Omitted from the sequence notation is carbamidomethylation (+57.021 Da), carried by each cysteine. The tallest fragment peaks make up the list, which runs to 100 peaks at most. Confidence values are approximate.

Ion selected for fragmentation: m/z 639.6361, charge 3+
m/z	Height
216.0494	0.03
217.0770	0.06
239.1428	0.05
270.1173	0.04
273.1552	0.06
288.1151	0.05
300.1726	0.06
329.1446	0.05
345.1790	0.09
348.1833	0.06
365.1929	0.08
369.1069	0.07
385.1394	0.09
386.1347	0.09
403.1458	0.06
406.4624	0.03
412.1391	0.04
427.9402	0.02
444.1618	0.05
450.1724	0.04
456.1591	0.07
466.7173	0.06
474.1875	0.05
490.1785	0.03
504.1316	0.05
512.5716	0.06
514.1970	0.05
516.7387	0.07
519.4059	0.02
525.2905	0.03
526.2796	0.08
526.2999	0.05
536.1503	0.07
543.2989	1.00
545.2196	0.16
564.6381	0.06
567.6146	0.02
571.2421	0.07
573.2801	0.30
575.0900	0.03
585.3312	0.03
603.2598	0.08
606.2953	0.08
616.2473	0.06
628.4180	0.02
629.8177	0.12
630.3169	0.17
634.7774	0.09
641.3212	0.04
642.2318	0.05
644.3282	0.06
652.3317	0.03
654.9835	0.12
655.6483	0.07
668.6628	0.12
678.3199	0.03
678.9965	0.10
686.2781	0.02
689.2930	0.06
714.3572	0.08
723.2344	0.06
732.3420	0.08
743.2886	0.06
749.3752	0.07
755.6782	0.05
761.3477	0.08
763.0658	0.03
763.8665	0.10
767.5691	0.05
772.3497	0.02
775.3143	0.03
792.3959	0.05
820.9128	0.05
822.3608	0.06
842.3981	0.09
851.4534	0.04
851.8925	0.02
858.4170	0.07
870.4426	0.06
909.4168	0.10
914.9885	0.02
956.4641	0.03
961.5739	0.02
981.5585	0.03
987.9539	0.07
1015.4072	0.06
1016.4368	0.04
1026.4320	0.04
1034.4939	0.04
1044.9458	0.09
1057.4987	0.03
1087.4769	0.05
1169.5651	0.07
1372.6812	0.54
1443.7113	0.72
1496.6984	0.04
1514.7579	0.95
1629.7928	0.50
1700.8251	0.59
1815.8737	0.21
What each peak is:
543.2989  y4
516.7387  y9^2
573.2801  y10^2
629.8177  y11^2
1372.6812  y12
1443.7113  y13
1514.7579  y14
1629.7928  y15
1700.8251  y16
567.6146  y16^3
1815.8737  y17
288.1151  b3
403.1458  b4
474.1875  b5
545.2196  b6
772.3497  b8
525.2905  y4-H2O
526.2796  y4-NH3
678.3199  y12-NH3^2
749.3752  y14-NH3^2
842.3981  y16-NH3^2
385.1394  b4-H2O
642.2318  b7-NH3
329.1446  internal-ADAA
630.3169  y11^2+i
Candidates, best first: {"TDADAANLLTSDADPRDR": "confident"}
Formula: C76H125N25O33
Explained intensity: 59%
Cleavages seen: 10 of 17
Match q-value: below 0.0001
Precursor neutral mass: 1915.886 Da

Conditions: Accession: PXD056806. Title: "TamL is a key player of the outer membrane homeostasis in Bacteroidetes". The material is from Flavobacterium johnsoniae. The sample: medium: CYE medium. Protein digestion was performed with trypsin. The peptides were measured on timsTOF Pro.